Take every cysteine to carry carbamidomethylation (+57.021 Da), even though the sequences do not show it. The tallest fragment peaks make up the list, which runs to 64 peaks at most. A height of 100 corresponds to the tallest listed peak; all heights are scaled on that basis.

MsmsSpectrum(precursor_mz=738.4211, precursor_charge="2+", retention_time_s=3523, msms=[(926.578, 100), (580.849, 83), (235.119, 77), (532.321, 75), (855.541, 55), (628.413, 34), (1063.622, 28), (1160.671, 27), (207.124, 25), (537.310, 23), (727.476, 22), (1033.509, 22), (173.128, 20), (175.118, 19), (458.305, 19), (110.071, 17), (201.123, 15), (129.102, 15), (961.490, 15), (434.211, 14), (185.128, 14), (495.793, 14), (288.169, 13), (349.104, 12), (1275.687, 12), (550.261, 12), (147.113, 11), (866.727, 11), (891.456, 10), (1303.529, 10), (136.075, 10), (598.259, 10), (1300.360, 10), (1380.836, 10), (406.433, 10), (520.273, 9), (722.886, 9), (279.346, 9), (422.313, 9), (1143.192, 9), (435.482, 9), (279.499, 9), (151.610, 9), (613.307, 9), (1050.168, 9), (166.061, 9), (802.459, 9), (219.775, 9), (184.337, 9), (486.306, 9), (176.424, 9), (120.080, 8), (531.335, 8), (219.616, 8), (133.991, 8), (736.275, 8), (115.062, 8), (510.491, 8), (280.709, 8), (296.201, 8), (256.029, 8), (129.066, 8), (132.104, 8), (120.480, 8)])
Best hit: SLDPHAQVAVGILR - 99%
Formula: C65H110N20O19
Calculated monoisotopic mass: 1474.8256 Da
Cleavages seen: 9 of 13
Neutral mass: 1474.828 Da
Order taken from the database: S1-L2, A9-V10, G11-L13
Matched peaks: 110.071 = immonium H, 173.128 = a2, 175.118 = y1, 201.123 = b2, 207.124 = internal PH-CO, 235.119 = internal PH, 434.211 = internal PHAQ, 458.305 = y4, 532.321 = y10++, 550.261 = b5, 580.849 = y11++, 628.413 = y6, 727.476 = y7, 855.541 = y8, 926.578 = y9, 1063.622 = y10, 1160.671 = y11

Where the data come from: This one is from Homo sapiens. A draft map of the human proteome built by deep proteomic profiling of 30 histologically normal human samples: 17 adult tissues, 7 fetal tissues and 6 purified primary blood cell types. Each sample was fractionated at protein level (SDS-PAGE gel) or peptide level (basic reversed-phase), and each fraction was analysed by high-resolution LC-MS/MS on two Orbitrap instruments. Sample conditions: clinical group: histologically normal; time: adult; material: retina; extract: basic reversed-phase peptide fractionation; method: basic reversed-phase fractionation, LTQ Orbitrap Elite; fraction: 20. Fragmentation was done with HCD.